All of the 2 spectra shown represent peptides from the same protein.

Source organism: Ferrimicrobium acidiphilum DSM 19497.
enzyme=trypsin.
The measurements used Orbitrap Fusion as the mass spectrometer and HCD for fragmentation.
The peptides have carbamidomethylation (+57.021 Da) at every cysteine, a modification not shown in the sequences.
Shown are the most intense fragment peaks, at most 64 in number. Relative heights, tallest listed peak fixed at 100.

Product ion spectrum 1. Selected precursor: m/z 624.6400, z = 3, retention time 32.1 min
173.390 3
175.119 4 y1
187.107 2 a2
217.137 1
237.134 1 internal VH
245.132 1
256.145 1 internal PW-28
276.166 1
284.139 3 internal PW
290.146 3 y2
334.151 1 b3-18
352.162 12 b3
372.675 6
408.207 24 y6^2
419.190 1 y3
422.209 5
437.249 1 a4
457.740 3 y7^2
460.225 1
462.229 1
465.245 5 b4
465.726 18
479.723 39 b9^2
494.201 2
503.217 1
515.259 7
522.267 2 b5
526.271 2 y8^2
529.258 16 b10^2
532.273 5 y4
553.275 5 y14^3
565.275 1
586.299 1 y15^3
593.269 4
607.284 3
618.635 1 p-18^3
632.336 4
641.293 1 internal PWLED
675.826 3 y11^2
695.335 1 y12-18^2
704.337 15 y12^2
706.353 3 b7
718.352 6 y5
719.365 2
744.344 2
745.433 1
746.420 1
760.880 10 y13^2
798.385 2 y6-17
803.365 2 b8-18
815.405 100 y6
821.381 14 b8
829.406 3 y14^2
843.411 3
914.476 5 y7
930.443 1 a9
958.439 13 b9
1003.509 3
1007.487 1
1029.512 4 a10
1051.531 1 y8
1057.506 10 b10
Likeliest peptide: DVHIGPSDHVPWLEDR - very high

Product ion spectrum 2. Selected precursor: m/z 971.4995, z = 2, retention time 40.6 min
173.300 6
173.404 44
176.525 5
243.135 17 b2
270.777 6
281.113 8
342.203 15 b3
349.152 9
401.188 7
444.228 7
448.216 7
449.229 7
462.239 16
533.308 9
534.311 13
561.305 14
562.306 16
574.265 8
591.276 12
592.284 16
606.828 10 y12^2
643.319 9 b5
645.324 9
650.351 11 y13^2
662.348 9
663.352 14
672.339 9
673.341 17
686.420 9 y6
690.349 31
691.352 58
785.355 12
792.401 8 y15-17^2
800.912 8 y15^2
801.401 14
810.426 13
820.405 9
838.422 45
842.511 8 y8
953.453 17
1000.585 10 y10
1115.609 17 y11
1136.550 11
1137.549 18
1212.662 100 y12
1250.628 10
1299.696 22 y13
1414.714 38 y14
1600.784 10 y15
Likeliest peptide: LEVWDSPN(deam)SAGVIIDAVR - very high

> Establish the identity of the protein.
Inositol-3-phosphate synthase (ino1, A0A0D8FT57).

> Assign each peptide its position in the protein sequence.
DVHIGPSDHVPWLEDR (256-271), LEVWDSPNSAGVIIDAVR (294-311).

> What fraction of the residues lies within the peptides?
Covered: 34 of 357 residues = 10%.